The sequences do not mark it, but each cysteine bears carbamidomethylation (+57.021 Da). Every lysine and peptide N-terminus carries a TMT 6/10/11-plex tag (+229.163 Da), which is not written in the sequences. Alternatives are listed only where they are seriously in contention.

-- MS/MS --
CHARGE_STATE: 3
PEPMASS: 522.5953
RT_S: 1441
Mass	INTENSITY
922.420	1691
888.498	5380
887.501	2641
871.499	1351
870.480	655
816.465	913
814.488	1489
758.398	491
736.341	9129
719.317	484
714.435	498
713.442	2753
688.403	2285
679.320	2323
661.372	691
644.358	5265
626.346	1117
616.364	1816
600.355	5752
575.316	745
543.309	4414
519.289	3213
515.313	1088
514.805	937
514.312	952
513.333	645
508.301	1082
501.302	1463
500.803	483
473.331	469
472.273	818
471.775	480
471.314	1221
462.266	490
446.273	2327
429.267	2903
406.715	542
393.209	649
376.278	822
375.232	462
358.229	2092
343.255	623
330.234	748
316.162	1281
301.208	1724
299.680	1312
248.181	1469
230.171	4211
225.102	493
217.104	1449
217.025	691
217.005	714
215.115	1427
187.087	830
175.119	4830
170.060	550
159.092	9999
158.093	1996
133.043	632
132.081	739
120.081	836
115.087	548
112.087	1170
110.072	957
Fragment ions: [(175.119, "y1 +R"), (375.232, "y3 +SL"), (462.266, "y4 +S"), (519.289, "y5 +G"), (679.320, "y6 +C"), (736.341, "y7 +G"), (922.420, "y8 +W"), (301.208, "b1 +A"), (429.267, "b2 +Q"), (543.309, "b3 +N"), (644.358, "b4 +T"), (158.093, "y1-NH3"), (719.317, "y7-NH3"), (626.346, "b4-H2O"), (515.313, "a3"), (616.364, "a4"), (112.087, "immonium R-NH3"), (133.043, "immonium C(cam)"), (159.092, "immonium W"), (230.171, "intact tag")]
Rank 1: AQNTWGCGSSLR
Est. probability: 0.99
Other possibilities: none
Precursor mass error: +1.4 ppm
Cleavages seen: 10 of 11
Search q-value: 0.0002

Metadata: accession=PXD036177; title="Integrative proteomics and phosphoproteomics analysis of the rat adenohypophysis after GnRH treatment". The analysed material came from Rattus norvegicus. Experimental condition: material: adenohypophysis; multiplexed conditions: negative control and GnRH (gonadorelin) treated. enzyme=trypsin. Setup: Q Exactive HF, HCD.